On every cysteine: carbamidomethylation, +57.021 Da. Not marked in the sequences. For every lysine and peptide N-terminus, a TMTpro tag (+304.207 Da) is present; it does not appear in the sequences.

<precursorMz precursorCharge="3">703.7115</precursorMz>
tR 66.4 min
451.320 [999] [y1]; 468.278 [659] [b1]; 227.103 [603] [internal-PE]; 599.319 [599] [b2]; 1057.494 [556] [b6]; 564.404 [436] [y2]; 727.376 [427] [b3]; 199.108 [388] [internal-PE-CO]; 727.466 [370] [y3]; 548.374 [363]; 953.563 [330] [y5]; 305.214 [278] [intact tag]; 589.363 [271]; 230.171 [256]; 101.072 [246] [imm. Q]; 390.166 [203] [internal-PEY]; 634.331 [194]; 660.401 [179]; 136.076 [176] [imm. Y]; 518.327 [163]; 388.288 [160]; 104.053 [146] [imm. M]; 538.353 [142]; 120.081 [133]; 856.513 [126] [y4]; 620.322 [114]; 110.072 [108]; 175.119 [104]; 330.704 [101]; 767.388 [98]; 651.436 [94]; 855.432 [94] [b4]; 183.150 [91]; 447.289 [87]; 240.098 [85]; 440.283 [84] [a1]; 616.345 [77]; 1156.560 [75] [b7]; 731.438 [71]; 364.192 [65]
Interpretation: YMQQSDVPEYLK
Assignment confidence: almost certain, 99%
Close rivals: none
Modified residues: only the fixed ones
Chemical formula: C83[13C]14H151N17[15N]4O28S
Theoretical neutral mass: 2108.1109 Da
Mass error: +0.8 ppm
Neutral mass: 2108.113 Da

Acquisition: Organism(s): Arabidopsis thaliana. Conditions of this sample: material: seedlings; medium: MS solid medium. Digest: trypsin. Measured on Q Exactive HF (HCD).